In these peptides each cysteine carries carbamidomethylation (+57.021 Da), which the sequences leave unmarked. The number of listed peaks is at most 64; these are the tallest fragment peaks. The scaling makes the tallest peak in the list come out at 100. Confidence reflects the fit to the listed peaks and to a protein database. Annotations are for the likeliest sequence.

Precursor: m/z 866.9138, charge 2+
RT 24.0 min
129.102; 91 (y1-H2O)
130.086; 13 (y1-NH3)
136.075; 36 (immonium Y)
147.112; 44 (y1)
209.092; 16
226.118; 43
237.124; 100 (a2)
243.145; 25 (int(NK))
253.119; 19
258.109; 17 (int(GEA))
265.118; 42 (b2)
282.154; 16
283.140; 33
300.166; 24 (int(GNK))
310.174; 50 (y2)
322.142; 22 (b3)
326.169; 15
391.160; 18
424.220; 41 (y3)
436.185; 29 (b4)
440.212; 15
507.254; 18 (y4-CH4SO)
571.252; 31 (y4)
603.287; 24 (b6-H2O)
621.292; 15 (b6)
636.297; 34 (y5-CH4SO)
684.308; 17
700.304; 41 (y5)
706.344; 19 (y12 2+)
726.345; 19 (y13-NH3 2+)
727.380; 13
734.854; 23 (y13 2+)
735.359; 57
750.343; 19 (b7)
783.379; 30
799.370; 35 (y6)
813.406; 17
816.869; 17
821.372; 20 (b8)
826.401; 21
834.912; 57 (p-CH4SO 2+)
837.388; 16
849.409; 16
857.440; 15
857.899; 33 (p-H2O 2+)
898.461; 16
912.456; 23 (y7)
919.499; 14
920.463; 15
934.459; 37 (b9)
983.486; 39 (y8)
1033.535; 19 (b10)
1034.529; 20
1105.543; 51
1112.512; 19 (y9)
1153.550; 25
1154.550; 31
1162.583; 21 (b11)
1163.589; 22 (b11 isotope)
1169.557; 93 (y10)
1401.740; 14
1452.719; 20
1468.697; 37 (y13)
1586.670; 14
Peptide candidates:
#1 TYGNKGEAIVEM(ox)NYK: 99%
Mods: oxidation on M12; Theoretical neutral mass: 1731.8138 Da; Precursor mass error: -0.4 ppm; Intensity explained: 67%; Bonds covered: 13 of 14; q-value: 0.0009; Protein: Pyruvate:ferredoxin oxidoreductase (nifJ, E6MEU9); Location: 593-607; Organism: Pseudoramibacter alactolyticus; Measured neutral mass: 1731.813 Da

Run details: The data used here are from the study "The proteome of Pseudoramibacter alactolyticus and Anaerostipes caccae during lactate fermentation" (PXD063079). Organisms in this study: Anaerostipes caccae and Pseudoramibacter alactolyticus. Sample conditions: material: cells; time: mid-exponential phase. Enzyme used for proteolysis: trypsin. Spectra were recorded on Q Exactive using HCD fragmentation.